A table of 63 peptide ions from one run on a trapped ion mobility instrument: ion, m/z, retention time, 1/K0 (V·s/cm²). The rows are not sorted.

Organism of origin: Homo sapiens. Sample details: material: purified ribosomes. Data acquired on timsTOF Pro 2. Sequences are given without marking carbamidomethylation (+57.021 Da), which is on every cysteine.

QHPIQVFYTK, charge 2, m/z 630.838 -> 1/K0 0.957, RT 40.3 min
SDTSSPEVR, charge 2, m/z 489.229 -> 1/K0 0.790, RT 11.4 min
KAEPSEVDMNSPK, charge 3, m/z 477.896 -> 1/K0 0.788, RT 19.4 min
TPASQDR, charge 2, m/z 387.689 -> 1/K0 0.718, RT 4.3 min
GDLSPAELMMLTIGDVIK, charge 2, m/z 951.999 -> 1/K0 1.156, RT 105.8 min
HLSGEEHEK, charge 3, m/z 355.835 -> 1/K0 0.681, RT 3.6 min
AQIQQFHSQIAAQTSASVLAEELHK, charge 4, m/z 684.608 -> 1/K0 0.976, RT 70.7 min
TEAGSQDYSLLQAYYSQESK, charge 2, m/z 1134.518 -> 1/K0 1.244, RT 75.1 min
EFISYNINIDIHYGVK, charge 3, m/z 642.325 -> 1/K0 0.889, RT 85.4 min
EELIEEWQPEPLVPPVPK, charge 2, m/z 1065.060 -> 1/K0 1.163, RT 100.9 min
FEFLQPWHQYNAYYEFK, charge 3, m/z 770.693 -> 1/K0 0.966, RT 92.9 min
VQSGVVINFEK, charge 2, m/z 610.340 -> 1/K0 0.894, RT 58.1 min
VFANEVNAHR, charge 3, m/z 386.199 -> 1/K0 0.683, RT 20.6 min
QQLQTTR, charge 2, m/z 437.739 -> 1/K0 0.783, RT 10.0 min
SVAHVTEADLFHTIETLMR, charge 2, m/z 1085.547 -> 1/K0 1.311, RT 104.1 min
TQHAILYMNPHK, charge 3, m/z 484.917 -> 1/K0 0.777, RT 28.2 min
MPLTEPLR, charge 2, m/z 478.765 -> 1/K0 0.823, RT 51.4 min
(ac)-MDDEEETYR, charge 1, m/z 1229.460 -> 1/K0 1.534, RT 39.2 min
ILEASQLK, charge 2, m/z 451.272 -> 1/K0 0.801, RT 35.6 min
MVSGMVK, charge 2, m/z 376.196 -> 1/K0 0.719, RT 22.0 min
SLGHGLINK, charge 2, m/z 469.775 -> 1/K0 0.843, RT 23.3 min
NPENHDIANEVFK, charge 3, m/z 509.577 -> 1/K0 0.756, RT 43.0 min
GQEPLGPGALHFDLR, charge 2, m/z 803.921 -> 1/K0 1.055, RT 75.4 min
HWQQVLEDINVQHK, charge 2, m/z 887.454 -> 1/K0 1.149, RT 59.2 min
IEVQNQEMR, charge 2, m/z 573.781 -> 1/K0 0.887, RT 24.9 min
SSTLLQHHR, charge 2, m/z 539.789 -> 1/K0 0.852, RT 9.5 min
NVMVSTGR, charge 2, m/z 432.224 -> 1/K0 0.776, RT 19.7 min
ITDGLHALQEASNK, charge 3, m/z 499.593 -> 1/K0 0.763, RT 42.1 min
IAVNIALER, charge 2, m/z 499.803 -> 1/K0 0.822, RT 61.6 min
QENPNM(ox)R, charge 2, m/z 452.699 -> 1/K0 0.783, RT 7.3 min
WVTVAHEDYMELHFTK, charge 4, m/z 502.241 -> 1/K0 0.813, RT 69.7 min
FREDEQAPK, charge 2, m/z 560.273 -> 1/K0 0.855, RT 11.9 min
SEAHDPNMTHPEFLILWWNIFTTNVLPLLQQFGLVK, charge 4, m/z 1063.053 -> 1/K0 1.009, RT 107.2 min
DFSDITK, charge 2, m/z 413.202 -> 1/K0 0.740, RT 36.6 min
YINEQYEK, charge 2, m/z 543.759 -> 1/K0 0.856, RT 20.0 min
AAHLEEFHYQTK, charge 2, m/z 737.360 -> 1/K0 0.993, RT 28.4 min
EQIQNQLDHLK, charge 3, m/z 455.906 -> 1/K0 0.745, RT 39.3 min
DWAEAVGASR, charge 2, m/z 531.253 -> 1/K0 0.811, RT 46.4 min
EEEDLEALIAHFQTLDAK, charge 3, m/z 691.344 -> 1/K0 0.970, RT 104.0 min
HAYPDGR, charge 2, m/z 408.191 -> 1/K0 0.739, RT 8.9 min
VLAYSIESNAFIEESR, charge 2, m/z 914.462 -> 1/K0 1.115, RT 79.2 min
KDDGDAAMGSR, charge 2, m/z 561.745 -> 1/K0 0.848, RT 8.9 min
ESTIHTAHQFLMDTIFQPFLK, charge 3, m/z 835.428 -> 1/K0 1.057, RT 103.8 min
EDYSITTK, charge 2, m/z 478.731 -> 1/K0 0.807, RT 24.9 min
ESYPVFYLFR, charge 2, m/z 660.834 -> 1/K0 0.937, RT 101.4 min
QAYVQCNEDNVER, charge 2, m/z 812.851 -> 1/K0 0.991, RT 25.1 min
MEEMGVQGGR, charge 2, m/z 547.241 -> 1/K0 0.862, RT 22.6 min
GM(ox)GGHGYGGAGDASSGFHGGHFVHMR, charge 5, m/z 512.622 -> 1/K0 0.861, RT 30.2 min
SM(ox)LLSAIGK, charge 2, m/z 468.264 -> 1/K0 0.808, RT 50.6 min
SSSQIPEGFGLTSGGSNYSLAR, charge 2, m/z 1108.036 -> 1/K0 1.191, RT 76.2 min
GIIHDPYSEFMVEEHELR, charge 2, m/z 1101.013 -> 1/K0 1.194, RT 73.4 min
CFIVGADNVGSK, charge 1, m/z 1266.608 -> 1/K0 1.543, RT 50.7 min
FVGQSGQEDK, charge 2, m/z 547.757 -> 1/K0 0.861, RT 13.3 min
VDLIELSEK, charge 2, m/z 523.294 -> 1/K0 0.851, RT 64.6 min
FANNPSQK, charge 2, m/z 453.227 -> 1/K0 0.776, RT 10.0 min
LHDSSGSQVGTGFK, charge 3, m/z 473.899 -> 1/K0 0.732, RT 20.6 min
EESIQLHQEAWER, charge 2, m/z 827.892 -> 1/K0 1.022, RT 45.9 min
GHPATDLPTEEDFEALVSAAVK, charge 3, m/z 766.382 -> 1/K0 0.968, RT 101.7 min
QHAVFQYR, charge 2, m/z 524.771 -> 1/K0 0.869, RT 23.7 min
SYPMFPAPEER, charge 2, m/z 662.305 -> 1/K0 0.957, RT 62.8 min
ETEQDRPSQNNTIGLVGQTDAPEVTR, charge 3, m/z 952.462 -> 1/K0 1.006, RT 55.5 min
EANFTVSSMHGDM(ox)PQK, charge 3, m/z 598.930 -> 1/K0 0.892, RT 34.7 min
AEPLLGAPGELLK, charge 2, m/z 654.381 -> 1/K0 0.953, RT 82.3 min